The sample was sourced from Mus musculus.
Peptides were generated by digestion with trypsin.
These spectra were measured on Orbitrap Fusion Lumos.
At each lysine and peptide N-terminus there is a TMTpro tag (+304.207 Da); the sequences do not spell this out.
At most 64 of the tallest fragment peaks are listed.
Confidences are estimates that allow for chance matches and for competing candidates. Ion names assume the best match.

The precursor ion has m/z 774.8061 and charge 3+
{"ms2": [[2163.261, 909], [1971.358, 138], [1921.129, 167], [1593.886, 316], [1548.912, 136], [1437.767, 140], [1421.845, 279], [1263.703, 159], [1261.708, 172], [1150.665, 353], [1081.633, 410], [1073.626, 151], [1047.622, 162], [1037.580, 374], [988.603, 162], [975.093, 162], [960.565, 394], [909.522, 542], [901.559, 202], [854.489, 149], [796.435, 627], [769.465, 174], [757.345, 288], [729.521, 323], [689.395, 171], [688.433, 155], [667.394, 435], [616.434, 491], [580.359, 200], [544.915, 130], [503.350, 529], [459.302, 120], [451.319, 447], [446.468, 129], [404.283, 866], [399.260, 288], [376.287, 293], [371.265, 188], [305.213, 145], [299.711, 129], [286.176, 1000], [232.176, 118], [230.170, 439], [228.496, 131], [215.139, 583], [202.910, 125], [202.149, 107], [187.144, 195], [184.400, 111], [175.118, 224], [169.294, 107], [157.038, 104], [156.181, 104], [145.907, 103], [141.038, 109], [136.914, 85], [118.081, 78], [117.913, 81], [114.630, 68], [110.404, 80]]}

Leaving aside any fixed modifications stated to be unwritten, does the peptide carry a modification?
No modifications to list.

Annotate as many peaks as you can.
175.118 (y1), 305.213 (cleaved tag), 376.287 (a1), 404.283 (b1), 503.350 (b2), 616.434 (b3), 689.395 (y6), 729.521 (b4), 901.559 (b6), 909.522 (b13-NH3^2+), 988.603 (b7), 1421.845 (y11), 1593.886 (y13)

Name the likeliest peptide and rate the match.
VVLIGDSGVGKSNLLSR
Posterior probability: 99%
Runners-up: none in contention

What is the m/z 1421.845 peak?
m/z 1421.845 is assigned as y11, that is, the last 11 residues (SGVGKSNLLSR), charge 1+.

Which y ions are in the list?
y1, y6, y11 and y13.